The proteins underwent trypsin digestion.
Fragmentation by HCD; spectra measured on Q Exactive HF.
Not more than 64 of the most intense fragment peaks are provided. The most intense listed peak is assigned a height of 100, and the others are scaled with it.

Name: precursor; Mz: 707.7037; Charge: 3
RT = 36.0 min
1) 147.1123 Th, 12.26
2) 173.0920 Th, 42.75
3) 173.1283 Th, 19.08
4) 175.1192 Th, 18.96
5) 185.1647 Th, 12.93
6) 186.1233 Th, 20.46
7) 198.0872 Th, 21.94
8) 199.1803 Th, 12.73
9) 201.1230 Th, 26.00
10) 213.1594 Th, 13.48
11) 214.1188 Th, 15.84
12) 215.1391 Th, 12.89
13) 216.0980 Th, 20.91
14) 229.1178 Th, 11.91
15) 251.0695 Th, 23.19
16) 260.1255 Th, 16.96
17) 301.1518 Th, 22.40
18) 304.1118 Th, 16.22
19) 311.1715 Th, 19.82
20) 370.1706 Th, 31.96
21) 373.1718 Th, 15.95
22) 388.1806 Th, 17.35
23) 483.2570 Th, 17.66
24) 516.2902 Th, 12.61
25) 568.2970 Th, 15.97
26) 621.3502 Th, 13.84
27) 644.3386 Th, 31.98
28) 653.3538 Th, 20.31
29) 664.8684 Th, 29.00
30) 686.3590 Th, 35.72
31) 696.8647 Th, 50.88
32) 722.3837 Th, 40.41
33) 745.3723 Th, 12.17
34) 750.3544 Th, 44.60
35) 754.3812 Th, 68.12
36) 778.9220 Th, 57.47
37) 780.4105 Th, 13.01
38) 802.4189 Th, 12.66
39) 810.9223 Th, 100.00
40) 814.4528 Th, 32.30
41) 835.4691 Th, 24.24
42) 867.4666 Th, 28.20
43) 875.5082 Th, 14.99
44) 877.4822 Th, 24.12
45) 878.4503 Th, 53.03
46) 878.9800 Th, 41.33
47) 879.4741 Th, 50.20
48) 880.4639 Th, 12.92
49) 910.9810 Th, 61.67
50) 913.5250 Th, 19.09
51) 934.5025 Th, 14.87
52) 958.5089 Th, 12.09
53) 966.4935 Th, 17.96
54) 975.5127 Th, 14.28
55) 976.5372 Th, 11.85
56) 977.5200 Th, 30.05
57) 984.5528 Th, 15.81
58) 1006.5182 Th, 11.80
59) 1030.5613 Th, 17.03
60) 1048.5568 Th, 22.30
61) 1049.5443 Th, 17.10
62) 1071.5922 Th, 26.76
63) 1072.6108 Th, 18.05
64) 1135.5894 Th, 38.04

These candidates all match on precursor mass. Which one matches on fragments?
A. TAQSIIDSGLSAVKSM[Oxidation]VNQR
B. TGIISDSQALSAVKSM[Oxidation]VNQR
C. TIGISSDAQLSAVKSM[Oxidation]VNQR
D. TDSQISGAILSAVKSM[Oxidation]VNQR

TAQSIIDSGLSAVKSM[Oxidation]VNQR, labeled A. Counting the matched b and y ions gives 17 for A, 8 for B, 10 for C and 9 for D.

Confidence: very strong
Identified fragments:
810.9223: y15^2
754.3812: y14^2
910.9810: y17^2
778.9220: y15-CH4SO^2
878.4503: y7
696.8647: y13^2
879.4741: y17-CH4SO^2 isotope
750.3544: y6
173.0920: b2
878.9800: y17-CH4SO^2
722.3837: y14-CH4SO^2
1135.5894: y10
686.3590: y6-CH4SO
814.4528: y7-CH4SO
644.3386: y12-H2O^2
370.1706: b4-H2O
977.5200: y8
664.8684: y13-CH4SO^2
867.4666: y16^2
1071.5922: y10-CH4SO
201.1230: int(SI)
835.4691: y16-CH4SO^2
301.1518: b3
1048.5568: y9
198.0872: int(QS-H2O)
216.0980: int(QS)
186.1233: int(VN-CO)
653.3538: y12^2
913.5250: y8-CH4SO
173.1283: int(SI-CO)
175.1192: y1
966.4935: y18-NH3^2
483.2570: b5-H2O
388.1806: b4
568.2970: y10^2
373.1718: int(IDSG)
214.1188: int(VN)
984.5528: y9-CH4SO
621.3502: y12-CH4SO^2
516.2902: y4
745.3723: y14-H2O^2
229.1178: int(ID)